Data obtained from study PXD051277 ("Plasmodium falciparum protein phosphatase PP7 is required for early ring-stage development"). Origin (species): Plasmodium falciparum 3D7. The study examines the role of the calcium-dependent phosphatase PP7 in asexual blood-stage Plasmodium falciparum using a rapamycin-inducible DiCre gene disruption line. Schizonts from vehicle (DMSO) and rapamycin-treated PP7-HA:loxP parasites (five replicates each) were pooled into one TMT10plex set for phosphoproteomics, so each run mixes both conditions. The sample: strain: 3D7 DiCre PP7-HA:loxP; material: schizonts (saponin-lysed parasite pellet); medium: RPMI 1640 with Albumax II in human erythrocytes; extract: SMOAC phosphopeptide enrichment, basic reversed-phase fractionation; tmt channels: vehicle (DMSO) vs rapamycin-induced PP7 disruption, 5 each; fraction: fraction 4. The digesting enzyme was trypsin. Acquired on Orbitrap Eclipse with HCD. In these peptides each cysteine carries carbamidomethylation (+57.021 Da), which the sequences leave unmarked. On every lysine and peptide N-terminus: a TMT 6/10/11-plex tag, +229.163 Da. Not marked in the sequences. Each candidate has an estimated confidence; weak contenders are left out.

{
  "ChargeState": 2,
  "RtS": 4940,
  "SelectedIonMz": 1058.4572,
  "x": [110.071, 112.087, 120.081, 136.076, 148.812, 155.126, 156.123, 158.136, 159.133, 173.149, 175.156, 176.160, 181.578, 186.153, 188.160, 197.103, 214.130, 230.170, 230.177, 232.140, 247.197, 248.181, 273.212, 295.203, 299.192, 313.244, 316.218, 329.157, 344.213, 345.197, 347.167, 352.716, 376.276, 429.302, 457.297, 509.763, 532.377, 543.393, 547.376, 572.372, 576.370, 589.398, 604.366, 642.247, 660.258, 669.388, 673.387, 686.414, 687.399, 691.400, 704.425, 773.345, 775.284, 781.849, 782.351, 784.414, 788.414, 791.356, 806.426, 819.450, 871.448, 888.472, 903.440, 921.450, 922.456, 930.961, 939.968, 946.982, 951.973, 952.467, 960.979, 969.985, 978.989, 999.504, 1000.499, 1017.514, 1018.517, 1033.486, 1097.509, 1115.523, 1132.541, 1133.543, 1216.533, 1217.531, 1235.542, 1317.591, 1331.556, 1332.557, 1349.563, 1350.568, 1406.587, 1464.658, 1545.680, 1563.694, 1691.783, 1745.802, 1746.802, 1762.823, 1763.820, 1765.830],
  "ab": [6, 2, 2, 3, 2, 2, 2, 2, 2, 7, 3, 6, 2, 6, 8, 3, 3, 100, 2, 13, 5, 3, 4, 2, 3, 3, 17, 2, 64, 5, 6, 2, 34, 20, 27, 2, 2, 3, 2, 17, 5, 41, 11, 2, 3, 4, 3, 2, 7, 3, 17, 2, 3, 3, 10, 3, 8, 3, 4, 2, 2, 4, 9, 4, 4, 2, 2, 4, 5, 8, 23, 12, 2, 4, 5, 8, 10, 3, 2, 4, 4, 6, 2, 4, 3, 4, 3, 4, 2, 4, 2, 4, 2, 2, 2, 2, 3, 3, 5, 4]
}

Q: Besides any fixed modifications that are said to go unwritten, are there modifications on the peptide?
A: Yes, modified as follows: phosphorylation on S4 and phosphorylation on S8.

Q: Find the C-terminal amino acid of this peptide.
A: K, lysine.

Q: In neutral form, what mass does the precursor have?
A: In daltons, 2114.900, from (m/z − 1.00728) × 2.

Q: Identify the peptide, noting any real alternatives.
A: {"NLFS(+79.97)DDES(+79.97)DDGRK": "confident, 99%"}

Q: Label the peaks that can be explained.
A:
ion	m/z
whole tag	230.170
b1	344.213
y3	589.398
y1	376.276
b2	457.297
a2	429.302
a1	316.218
y4	704.425
y3-NH3	572.372
b3	604.366
y7-H3PO4 isotope	1018.517
b6-H3PO4	903.440
y7-H3PO4	1017.514
b5-H3PO4	788.414
y4-NH3	687.399
a3	576.370
y8-H3PO4	1132.541
y6-H3PO4	888.472
b4-H3PO4	673.387
int GR	214.130
int DGR	329.157
y5	819.450
y4-H2O	686.414
imm F	120.081
y2	532.377
imm R-NH3	112.087

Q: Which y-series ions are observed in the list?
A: y1, y2, y3, y4 and y5.

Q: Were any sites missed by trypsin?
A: Missed cleavages: 1; C-terminal to R12.